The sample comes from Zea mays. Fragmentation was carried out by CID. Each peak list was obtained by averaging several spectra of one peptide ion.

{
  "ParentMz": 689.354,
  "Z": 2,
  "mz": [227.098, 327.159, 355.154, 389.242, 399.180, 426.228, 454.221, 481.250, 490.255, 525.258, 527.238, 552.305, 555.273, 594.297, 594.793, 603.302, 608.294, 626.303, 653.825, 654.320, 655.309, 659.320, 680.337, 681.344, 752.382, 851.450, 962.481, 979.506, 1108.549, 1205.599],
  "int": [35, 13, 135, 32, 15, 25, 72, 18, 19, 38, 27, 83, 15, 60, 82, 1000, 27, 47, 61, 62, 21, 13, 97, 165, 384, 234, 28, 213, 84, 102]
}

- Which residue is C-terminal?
  Arginine, symbol R.

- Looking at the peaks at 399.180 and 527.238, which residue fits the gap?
  The spacing comes out at 128.058. That corresponds to glutamine (Q), residue mass 128.059.

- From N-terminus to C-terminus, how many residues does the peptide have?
  The peptide has 12 residues.

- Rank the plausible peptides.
  ATPEQVAEYTLR
Certainty: 0.99
Runners-up: none close

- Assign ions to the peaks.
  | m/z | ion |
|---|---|
| 227.098 | internal PE |
| 355.154 | internal PEQ |
| 389.242 | y3 |
| 399.180 | b4 |
| 426.228 | y7++ |
| 454.221 | internal PEQV |
| 481.250 | y8-H2O++ |
| 490.255 | y8++ |
| 525.258 | internal PEQVA |
| 527.238 | b5 |
| 552.305 | y4 |
| 594.297 | y10-H2O++ |
| 594.793 | y10-NH3++ |
| 603.302 | y10++ |
| 608.294 | b6-H2O |
| 626.303 | b6 |
| 653.825 | y11++ |
| 654.320 | y11++ 13C |
| 680.337 | parent-H2O++ |
| 681.344 | y5 |
| 752.382 | y6 |
| 851.450 | y7 |
| 962.481 | y8-NH3 |
| 979.506 | y8 |
| 1108.549 | y9 |
| 1205.599 | y10 |

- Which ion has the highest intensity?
  The peak at m/z 603.302 is assigned to y10++, which represents the last 10 residues (PEQVAEYTLR), charge 2+.

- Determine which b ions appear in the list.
  b4, b5 and b6.

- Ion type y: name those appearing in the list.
  y3, y4, y5, y6, y7, y8, y9, y10 and y11.

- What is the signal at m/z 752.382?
  The peak at m/z 752.382 comes from y6, that is, the last 6 residues (AEYTLR), charge 1+.